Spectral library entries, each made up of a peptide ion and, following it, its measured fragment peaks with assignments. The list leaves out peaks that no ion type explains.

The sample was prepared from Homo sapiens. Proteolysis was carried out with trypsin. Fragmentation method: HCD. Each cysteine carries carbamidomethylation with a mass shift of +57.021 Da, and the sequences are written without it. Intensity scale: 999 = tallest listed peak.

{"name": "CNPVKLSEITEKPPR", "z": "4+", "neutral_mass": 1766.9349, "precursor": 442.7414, "productMz": [1169.657, 1056.571, 969.541, 840.497, 727.413, 698.915, 654.386, 649.380, 640.373, 626.365, 585.333, 528.790, 519.785, 498.630, 497.322, 485.273, 476.268, 471.204, 438.310, 433.257, 420.753, 372.135, 369.226, 364.210, 355.109, 352.201, 351.216, 330.167, 325.225, 312.157, 275.082, 272.173, 258.055, 255.146, 249.164, 217.083, 215.140, 197.129, 189.088, 185.117, 175.119, 169.134], "int": [78, 211, 75, 139, 507, 142, 83, 444, 62, 275, 358, 424, 53, 331, 339, 84, 57, 64, 42, 54, 165, 55, 999, 192, 54, 67, 62, 85, 67, 56, 340, 319, 176, 53, 46, 100, 44, 137, 55, 96, 257, 356], "label": ["y10", "y9", "y8", "y7", "y6", "y12(2+)", "internal PVKLSE", "y11(2+)", "y11-H2O(2+)", "y5", "y10(2+)", "y9(2+)", "y9-H2O(2+)", "y13(3+)", "y4", "y8(2+)", "y8-H2O(2+)", "b4", "internal PVKL", "y11(3+)", "y7(2+)", "b3", "y3", "y6(2+)", "b3-NH3", "y3-NH3", "y3-H2O", "internal LSE", "internal PVK", "internal LSE-H2O", "b2", "y2", "b2-NH3", "y2-NH3", "y4(2+)", "internal SE", "internal IT", "internal PV", "internal SE-CO", "y3(2+)", "y1", "internal PV-CO"]}
How sure: 0.99

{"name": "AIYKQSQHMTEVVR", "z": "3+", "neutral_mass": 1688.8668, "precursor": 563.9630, "productMz": [1214.594, 1086.540, 999.508, 956.498, 871.450, 819.440, 809.924, 801.425, 753.384, 744.877, 744.380, 734.391, 671.853, 663.341, 662.846, 659.321, 607.805, 603.349, 599.294, 598.799, 558.290, 557.963, 543.775, 540.287, 502.592, 502.301, 478.754, 448.238, 436.228, 420.227, 373.258, 292.167, 185.129, 175.120, 157.134], "int": [103, 181, 52, 32, 242, 137, 34, 36, 999, 126, 115, 481, 424, 61, 31, 31, 216, 508, 312, 162, 161, 58, 99, 86, 252, 96, 167, 36, 157, 64, 65, 140, 188, 121, 674], "label": ["y10", "y9", "y8", "b8", "y7", "b7", "y13(2+)", "b7-H2O", "y12(2+)", "y12-NH3(2+)", "y12-H2O(2+)", "y6", "y11(2+)", "y11-NH3(2+)", "y11-H2O(2+)", "b11(2+)", "y10(2+)", "y5", "y10-NH3(2+)", "y10-H2O(2+)", "precursor-NH3(3+)", "precursor-H2O(3+)", "y9(2+)", "y13(3+)", "y12(3+)", "y4", "b8(2+)", "y11(3+)", "y7(2+)", "internal YKQ", "y3", "internal YK", "b2", "y1", "a2"]}
How sure: 0.99

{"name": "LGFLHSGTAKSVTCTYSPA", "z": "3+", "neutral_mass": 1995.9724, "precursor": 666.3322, "productMz": [1299.691, 1099.587, 1012.551, 905.941, 897.427, 896.935, 884.459, 866.443, 853.416, 840.408, 813.423, 780.895, 771.891, 730.363, 655.357, 641.341, 568.324, 540.330, 318.182, 274.140, 262.086, 187.108, 185.092, 157.098], "int": [29, 35, 32, 68, 107, 62, 84, 31, 38, 26, 41, 67, 74, 39, 54, 28, 69, 40, 51, 156, 60, 999, 53, 30], "label": ["b13", "b11", "b10", "b17(2+)", "b17-NH3(2+)", "b17-H2O(2+)", "b9", "b9-H2O", "b16-H2O(2+)", "y16(2+)", "b8", "b15(2+)", "b15-H2O(2+)", "b14(2+)", "b6", "b13-H2O(2+)", "b5", "a5", "b3", "y3", "internal TC", "y2", "internal SP", "internal SP-CO"]}
How sure: 0.99

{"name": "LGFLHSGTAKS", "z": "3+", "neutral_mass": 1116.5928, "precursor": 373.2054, "productMz": [800.428, 687.345, 669.334, 550.285, 532.274, 502.764, 463.253, 455.242, 400.719, 398.221, 344.176, 335.171, 246.107, 234.145, 228.099, 171.113, 143.118, 120.081, 110.071, 106.050], "int": [130, 443, 124, 405, 166, 142, 168, 245, 127, 109, 331, 98, 89, 278, 127, 191, 169, 637, 999, 171], "label": ["y8", "y7", "y7-H2O", "y6", "y6-H2O", "y10(2+)", "y5", "internal GFLH", "y8(2+)", "internal FLH", "y7(2+)", "y7-H2O(2+)", "internal SGT", "y2", "internal SGT-H2O", "b2", "a2", "immonium F", "immonium H", "y1"]}
How sure: 0.99

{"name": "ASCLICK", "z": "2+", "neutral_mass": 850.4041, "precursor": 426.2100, "productMz": [780.375, 762.367, 693.343, 676.315, 547.241, 533.313, 474.240, 432.189, 420.229, 390.692, 387.207, 361.155, 347.176, 343.146, 319.108, 307.144, 301.097, 290.118, 289.134, 274.123, 248.071, 246.128, 230.060, 227.176, 220.076, 199.181, 159.077, 147.113, 141.066, 133.043, 131.082, 130.086, 129.103], "int": [263, 44, 401, 40, 25, 464, 29, 32, 550, 23, 168, 125, 113, 21, 67, 999, 186, 65, 120, 355, 150, 283, 23, 30, 35, 55, 250, 172, 33, 370, 374, 96, 266], "label": ["y6", "y6-H2O", "y5", "y5-NH3", "internal CLIC", "y4", "internal SCLI", "b4", "y3", "y6(2+)", "internal CLI", "internal SCL", "y5(2+)", "internal SCL-H2O", "b3", "y2", "b3-H2O", "y2-NH3", "y2-H2O", "internal CL", "internal SC", "internal CL-CO", "internal SC-H2O", "internal LI", "internal SC-CO", "internal LI-CO", "b2", "y1", "b2-H2O", "immonium C(cam)", "a2", "y1-NH3", "y1-H2O"]}
How sure: 0.99

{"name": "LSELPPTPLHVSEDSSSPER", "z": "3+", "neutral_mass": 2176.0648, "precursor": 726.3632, "productMz": [1637.776, 1439.675, 1229.541, 1092.482, 1032.501, 993.414, 988.985, 924.464, 906.383, 867.922, 858.916, 819.395, 810.391, 777.341, 770.869, 720.346, 662.313, 643.359, 615.275, 575.281, 506.299, 443.252, 427.220, 425.241, 415.255, 401.216, 330.167, 312.156, 296.161, 243.135, 217.083, 215.140, 201.124, 199.072, 183.113, 175.119, 173.129], "int": [14, 52, 35, 38, 24, 76, 16, 36, 17, 999, 27, 87, 18, 18, 26, 62, 51, 17, 18, 10, 12, 42, 10, 18, 34, 11, 187, 188, 27, 18, 19, 13, 55, 14, 53, 14, 23], "label": ["y15", "y13", "y11", "y10", "y19(2+)", "y9", "y18(2+)", "y17(2+)", "y8", "y16(2+)", "y16-H2O(2+)", "y15(2+)", "y15-H2O(2+)", "y7", "y14(2+)", "y13(2+)", "y6", "internal PPTPLH", "y11(2+)", "y5", "internal PPTPL", "b4", "internal SELP", "b4-H2O", "a4", "y3", "b3", "b3-H2O", "internal PPT", "internal EL", "internal SE", "internal EL-CO", "b2", "internal SE-H2O", "b2-H2O", "y1", "a2"]}
How sure: 0.99